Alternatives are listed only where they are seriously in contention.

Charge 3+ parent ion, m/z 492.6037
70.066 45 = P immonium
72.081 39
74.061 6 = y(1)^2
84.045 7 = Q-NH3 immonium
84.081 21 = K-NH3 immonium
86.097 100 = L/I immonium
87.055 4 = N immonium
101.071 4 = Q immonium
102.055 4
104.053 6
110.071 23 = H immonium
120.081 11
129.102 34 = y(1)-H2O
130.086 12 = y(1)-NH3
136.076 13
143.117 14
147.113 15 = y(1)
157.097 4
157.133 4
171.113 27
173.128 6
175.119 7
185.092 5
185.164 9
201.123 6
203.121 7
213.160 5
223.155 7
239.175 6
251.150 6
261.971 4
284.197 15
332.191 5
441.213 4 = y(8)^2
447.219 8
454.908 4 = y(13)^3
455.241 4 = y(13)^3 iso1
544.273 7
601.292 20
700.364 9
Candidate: LPSIALHQNSPGNK, probability 60%

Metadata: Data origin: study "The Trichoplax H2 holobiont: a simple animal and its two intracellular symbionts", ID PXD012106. The sample comes from Trichoplax sp. H2. Recorded for this sample: material: whole animals. The proteins had been digested by trypsin. Acquisition: HCD on Q Exactive.